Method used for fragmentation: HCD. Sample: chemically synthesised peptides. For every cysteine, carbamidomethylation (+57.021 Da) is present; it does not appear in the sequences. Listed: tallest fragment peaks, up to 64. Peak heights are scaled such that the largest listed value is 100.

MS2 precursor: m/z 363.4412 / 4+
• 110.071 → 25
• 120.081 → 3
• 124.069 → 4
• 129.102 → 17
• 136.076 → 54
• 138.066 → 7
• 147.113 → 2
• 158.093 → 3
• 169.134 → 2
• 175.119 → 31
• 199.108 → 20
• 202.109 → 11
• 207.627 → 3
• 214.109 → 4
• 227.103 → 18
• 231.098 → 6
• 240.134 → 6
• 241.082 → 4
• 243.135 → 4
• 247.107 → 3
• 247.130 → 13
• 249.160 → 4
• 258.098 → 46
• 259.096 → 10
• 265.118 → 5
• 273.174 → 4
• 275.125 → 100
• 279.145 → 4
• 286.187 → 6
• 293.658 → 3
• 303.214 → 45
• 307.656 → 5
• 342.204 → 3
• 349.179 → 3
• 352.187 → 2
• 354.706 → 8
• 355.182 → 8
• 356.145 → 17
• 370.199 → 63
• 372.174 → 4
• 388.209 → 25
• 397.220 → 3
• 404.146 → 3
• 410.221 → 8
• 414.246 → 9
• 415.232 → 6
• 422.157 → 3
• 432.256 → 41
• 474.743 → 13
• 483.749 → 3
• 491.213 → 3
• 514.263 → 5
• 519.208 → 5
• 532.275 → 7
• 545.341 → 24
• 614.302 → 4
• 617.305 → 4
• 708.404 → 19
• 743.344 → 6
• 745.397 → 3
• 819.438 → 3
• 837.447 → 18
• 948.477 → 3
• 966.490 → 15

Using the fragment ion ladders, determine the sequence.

From precursor m/z 363.4412 and charge 4+, the neutral mass comes to 1449.736 Da.

y-ion series, C-terminus onward, starting at 19.018 (water plus a proton):
y1 175.119: +156.101 = R
y2 303.214: +128.095 = K
y3 432.256: +129.042 = E
y4 545.341: +113.085 = L/I
y5 708.404: +163.063 = Y
y6 837.447: +129.043 = E
y7 966.490: +129.043 = E
MH+ minus the last y ion: 484.25 = a gap, not read here

b series, reading in from the N-terminus, initial value a proton (1.007):
b2 275.125: +274.118 = possibly H + H
b3 388.209: +113.084 = L/I
b5 614.302: +226.093 = a gap that fits E + P (order open)
b6 743.344: +129.042 = E

Across the two ladders, b 388.209 to the complement of y 966.490: 97.05 = P

The steps fix <274.118>LPEEYLEKR, where a mass stands for residues that they leave open. I and L are not distinguished.

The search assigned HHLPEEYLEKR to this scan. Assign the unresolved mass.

HH accounts for the 274.118 gap (calc. 274.118).
Whole peptide: calculated 1449.736 Da, measured 1449.736.

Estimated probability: 99%
Assigned peaks: immonium H = 110.07; immonium Y = 136.08; b2++ = 138.07; y1-NH3 = 158.09; y1 = 175.12; internal PE-CO = 199.11; y3-H2O++ = 207.63; internal PE = 227.10; b4++ = 243.14; a2 = 247.13; y4++ = 273.17; b2 = 275.13; y2-NH3 = 286.19; y2 = 303.21; b5++ = 307.66; y5++ = 354.71; y8+++ = 355.18; internal PEE = 356.15; b3-H2O = 370.20; b6++ = 372.17; b3 = 388.21; internal EEY-H2O = 404.15; y6-H2O++ = 410.22; y3-H2O = 414.25; y3-NH3 = 415.23; internal EEY = 422.16; y3 = 432.26; y7-H2O++ = 474.74; y7++ = 483.75; internal PEEY = 519.21; y8++ = 532.28; y4 = 545.34; b5 = 614.30; y5 = 708.40; b6 = 743.34; y6-H2O = 819.44; y6 = 837.45; y7-H2O = 948.48; y7 = 966.49